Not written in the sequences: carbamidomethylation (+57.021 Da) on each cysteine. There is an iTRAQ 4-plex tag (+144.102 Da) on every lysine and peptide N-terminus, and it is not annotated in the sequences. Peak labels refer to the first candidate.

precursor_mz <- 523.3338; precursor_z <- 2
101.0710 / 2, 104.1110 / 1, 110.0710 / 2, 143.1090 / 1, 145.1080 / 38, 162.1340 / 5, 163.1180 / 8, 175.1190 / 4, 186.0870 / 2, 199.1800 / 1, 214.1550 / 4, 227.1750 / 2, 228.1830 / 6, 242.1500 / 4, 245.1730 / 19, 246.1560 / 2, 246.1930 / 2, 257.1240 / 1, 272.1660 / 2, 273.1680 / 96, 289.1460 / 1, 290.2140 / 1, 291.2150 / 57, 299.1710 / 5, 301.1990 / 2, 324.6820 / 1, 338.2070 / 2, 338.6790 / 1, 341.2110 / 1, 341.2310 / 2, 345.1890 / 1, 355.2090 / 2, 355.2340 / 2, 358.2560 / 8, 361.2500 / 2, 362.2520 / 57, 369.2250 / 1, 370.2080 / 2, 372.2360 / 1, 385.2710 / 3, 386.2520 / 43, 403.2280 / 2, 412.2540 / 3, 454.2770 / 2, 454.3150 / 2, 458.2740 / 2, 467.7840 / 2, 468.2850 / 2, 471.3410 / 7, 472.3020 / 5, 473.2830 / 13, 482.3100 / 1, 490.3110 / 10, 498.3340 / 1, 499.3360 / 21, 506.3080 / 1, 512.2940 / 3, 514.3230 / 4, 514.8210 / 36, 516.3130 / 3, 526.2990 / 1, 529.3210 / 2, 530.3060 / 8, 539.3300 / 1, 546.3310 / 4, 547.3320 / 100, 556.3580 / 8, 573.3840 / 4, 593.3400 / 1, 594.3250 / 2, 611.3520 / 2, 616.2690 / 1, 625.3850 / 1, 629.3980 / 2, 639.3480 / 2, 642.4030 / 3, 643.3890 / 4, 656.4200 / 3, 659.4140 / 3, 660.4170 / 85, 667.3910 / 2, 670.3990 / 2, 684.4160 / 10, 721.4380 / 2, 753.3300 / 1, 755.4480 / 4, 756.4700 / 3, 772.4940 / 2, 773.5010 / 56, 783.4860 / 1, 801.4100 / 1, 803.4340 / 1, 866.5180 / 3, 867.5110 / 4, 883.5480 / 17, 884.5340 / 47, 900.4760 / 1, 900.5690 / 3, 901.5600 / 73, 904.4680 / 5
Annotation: 101.0710 = immonium Q, 145.1080 = tag ion, 186.0870 = internal GQ, 199.1800 = internal IL-CO, 227.1750 = internal IL, 245.1730 = a1, 257.1240 = internal GQA, 273.1680 = b1, 291.2150 = y1, 299.1710 = internal LGQ, 358.2560 = a2, 362.2520 = y2, 369.2250 = b2-NH3, 370.2080 = internal LGQA, 386.2520 = b2, 412.2540 = internal ILGQ, 471.3410 = a3, 472.3020 = y3-H2O, 473.2830 = y3-NH3, 482.3100 = b3-NH3, 490.3110 = y3, 499.3360 = b3, 514.8210 = precursor-NH3²⁺, 529.3210 = y4-H2O, 530.3060 = y4-NH3, 539.3300 = b4-NH3, 547.3320 = y4, 556.3580 = b4, 643.3890 = y5-NH3, 656.4200 = a5, 660.4170 = y5, 667.3910 = b5-NH3, 684.4160 = b5, 755.4480 = b6, 756.4700 = y6-NH3, 773.5010 = y6
Leading candidate: QILGQAK (confidence 99%)
Modified residues: only the fixed ones; Molecular formula: C41[13C]6H84N12[15N]2O12; Monoisotopic mass: 1044.6535 Da; Bonds covered: 6 of 6; Organism: Mus musculus; Measured neutral mass: 1044.653 Da; Order taken from the database: none

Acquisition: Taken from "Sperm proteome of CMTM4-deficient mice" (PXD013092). The biological material was derived from Mus musculus. Sample details: material: sperm; itraq mix: Cmtm4 knockout and wild type. The protease here was trypsin. These spectra were measured on Q Exactive.